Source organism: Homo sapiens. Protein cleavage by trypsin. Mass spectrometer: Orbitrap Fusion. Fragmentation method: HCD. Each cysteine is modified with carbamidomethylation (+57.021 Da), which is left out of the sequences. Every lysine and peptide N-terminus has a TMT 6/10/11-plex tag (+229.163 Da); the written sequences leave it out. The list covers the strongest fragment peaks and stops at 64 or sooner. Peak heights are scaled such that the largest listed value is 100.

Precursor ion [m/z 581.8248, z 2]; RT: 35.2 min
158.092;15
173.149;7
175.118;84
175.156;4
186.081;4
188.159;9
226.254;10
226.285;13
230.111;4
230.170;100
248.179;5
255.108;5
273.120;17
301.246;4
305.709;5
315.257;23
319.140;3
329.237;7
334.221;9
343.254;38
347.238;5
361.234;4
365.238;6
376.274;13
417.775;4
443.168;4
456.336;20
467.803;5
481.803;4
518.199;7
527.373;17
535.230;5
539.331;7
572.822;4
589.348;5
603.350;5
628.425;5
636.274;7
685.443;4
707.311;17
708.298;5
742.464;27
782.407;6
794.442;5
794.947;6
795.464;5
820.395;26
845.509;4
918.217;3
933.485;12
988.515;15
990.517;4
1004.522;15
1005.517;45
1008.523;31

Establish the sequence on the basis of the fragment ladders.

A precursor at m/z 581.8248 with charge 2+ means a neutral mass of 1161.635 Da.

Stepping through the y ions from the C-terminus, beginning from water plus a proton (19.018):
y1 175.118: +156.100 = R
y 535.230: +360.112 = an open gap
y 636.274: +101.044 = T
y 707.311: +71.037 = A
y 820.395: +113.084 = L/I
Final y -> MH+: 342.25 = L/I with the terminal +229.16

b ladder (N-terminus first), start = proton (1.007):
b1 343.254: +342.247 = L/I with the terminal +229.16
b2 456.336: +113.082 = L/I
b3 527.373: +71.037 = A
b4 628.425: +101.052 = T
b5 685.443: +57.018 = G
b6 742.464: +57.021 = G
From the last b ion to the whole peptide (MH+, less water): 402.17 = an open gap

Across the two ladders, b 742.464 to the complement of y 175.118: 246.07 = a gap that could be D + M

The steps fix LLATGG[246.07]R, where a mass stands for residues that they leave open. Read L as L or I.

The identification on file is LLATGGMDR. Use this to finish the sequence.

246.07: MD, 246.067 by calculation
Calculated mass 1161.638 Da; observed 1161.635 Da.

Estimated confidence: 99%
Interpreted peaks:
* 230.17 = cleaved tag
* 175.12 = y1
* 343.25 = b1
* 742.46 = b6
* 820.40 = y8
* 315.26 = a1
* 456.34 = b2
* 527.37 = b3
* 273.12 = y2-NH3
* 707.31 = y7
* 158.09 = y1-NH3
* 518.20 = y5-NH3
* 636.27 = y6
* 535.23 = y5
* 628.43 = b4
* 572.82 = precursor-H2O++
* 685.44 = b5
* 230.11 = internal ATG